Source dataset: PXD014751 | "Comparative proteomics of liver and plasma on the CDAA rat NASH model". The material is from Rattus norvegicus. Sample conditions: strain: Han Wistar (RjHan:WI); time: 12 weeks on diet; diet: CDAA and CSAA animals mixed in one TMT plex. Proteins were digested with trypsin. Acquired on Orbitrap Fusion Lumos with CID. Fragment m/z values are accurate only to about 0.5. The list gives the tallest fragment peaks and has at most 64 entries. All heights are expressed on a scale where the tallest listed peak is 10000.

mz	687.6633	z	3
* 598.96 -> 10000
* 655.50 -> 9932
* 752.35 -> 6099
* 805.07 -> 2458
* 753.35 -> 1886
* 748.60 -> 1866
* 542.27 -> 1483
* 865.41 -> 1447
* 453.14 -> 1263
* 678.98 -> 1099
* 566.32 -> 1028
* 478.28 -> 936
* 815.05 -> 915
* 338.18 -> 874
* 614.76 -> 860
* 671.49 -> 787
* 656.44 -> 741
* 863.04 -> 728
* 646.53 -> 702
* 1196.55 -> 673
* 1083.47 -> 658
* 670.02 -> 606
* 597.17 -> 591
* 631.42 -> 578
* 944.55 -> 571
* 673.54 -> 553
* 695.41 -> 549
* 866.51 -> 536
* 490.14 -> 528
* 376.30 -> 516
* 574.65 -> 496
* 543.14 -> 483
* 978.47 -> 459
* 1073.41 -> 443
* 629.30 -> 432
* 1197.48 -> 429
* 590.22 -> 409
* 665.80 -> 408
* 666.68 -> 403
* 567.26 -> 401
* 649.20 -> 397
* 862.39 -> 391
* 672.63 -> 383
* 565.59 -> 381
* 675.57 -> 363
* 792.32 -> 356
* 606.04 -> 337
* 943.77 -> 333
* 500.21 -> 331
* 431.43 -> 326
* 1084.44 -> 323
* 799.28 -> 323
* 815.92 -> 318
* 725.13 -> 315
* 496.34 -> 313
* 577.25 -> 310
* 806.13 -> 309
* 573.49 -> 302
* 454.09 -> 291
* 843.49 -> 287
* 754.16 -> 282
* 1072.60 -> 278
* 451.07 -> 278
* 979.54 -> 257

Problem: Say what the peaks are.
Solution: y2 338.18 | y3 453.14 | y3 isotope 454.09 | b6^2+ 478.28 | b7^2+ 542.27 | y4 566.32 | y4 isotope 567.26 | b8^2+ 598.96 | b9^2+ 655.50 | y5 695.41 | b11^2+ 748.60 | y6 752.35 | y6 isotope 753.35 | b5 792.32 | b12^2+ 805.07 | b13^2+ 862.39 | y7 865.41 | y7 isotope 866.51 | y8 978.47 | y8 isotope 979.54 | b7 1083.47 | b7 isotope 1084.44 | b8 1196.55 | b8 isotope 1197.48

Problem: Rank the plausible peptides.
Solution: (+229.16)-TC(+57.02)DEGYQLLGEIDYR [0.99]